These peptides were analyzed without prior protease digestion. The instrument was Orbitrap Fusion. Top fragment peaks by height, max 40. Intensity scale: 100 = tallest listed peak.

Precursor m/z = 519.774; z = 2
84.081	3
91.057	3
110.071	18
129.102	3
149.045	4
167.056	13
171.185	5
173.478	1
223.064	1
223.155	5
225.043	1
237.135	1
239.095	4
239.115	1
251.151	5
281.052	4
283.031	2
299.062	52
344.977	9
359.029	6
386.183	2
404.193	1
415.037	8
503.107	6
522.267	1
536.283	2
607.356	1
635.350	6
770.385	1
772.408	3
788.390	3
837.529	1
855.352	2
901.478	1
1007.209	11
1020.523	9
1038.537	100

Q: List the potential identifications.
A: HLGEVVHTF (99%)

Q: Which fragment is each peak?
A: precursor+ (1038.537); Imm-H (110.071); b6+ (635.350); a2+ (223.155); b2+ (251.151); b7+ (772.408); y7+ (788.390); y3-H2O+ (386.183); b5+ (536.283); y8+ (901.478); y7-H2O+ (770.385); y3+ (404.193); a6+ (607.356)